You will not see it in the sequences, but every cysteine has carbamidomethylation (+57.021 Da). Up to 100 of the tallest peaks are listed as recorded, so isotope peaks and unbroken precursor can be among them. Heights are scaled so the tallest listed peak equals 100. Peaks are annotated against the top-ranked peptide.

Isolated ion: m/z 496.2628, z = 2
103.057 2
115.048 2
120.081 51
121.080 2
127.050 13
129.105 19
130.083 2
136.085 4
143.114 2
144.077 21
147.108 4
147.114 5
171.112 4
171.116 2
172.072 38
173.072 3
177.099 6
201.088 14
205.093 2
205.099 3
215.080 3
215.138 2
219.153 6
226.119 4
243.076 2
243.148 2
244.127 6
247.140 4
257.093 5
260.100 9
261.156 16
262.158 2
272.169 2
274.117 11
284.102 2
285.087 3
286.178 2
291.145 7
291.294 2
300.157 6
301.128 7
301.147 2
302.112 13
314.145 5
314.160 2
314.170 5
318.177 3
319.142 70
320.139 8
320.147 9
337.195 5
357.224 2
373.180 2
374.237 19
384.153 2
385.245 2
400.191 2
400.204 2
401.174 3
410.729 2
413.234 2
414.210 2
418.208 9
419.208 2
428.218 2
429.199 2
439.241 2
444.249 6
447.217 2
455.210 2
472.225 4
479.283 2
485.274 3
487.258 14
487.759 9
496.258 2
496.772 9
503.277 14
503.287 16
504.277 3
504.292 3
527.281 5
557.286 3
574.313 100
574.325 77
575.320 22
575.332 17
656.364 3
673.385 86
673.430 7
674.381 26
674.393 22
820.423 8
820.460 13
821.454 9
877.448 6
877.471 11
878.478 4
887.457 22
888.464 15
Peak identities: y1 +K = 147.114 | y2 +N = 261.156 | y3 +L = 374.237 | y4 +E = 503.287 | y5 +A = 574.325 | y6 +V = 673.385 | y6++ = 337.195 | y7 +F = 820.460 | y7++ = 410.729 | y8 +G = 877.471 | y8++ = 439.241 | b2 +NG = 172.072 | b3 +F = 319.142 | b4 +V = 418.208 | y1-H2O = 129.105 | y1-NH3 = 130.083 | y2-NH3 = 244.127 | y3-NH3 = 357.224 | y4-H2O = 485.274 | y4-H2O++ = 243.148 | y5-NH3 = 557.286 | y6-NH3 = 656.364 | b3-H2O = 301.128 | b3-NH3 = 302.112 | b4-H2O = 400.204 | b4-NH3 = 401.174 | b5-NH3 = 472.225 | a2 = 144.077 | a3 = 291.145 | precursor-H2O++ = 487.258 | precursor++ = 496.258 | internal VA-CO = 143.114 | internal VA = 171.112 | internal GF-CO = 177.099 | internal AE = 201.088 | internal GF = 205.099 | internal FV-CO = 219.153 | internal FV = 247.140 | internal VAE = 300.157 | internal AEL = 314.170 | internal FVA = 318.177 | internal VAEL = 413.234 | internal AELN = 428.218 | internal FVAE = 447.217 | imm. F = 120.081 | b2 isotope = 173.072 | y2 isotope = 262.158 | b3 isotope = 320.139 | b3 isotope = 320.147 | b4 isotope = 419.208 | precursor-H2O++ isotope = 487.759 | y4 isotope = 504.292 | y5 isotope = 575.320 | y5 isotope = 575.332 | y6 isotope = 674.381 | y6 isotope = 674.393 | y7 isotope = 821.454 | y8 isotope = 878.478
What it could be:
1. NGFVAELNK (99%)
Modified residues: none
Matched intensity: 71%
Cleavages seen: 8 of 8
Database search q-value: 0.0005

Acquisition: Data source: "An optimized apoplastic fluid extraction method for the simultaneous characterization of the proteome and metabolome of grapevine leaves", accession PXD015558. The analysed material came from Vitis vinifera. Digestion enzyme: trypsin. These spectra were measured on TripleTOF 6600.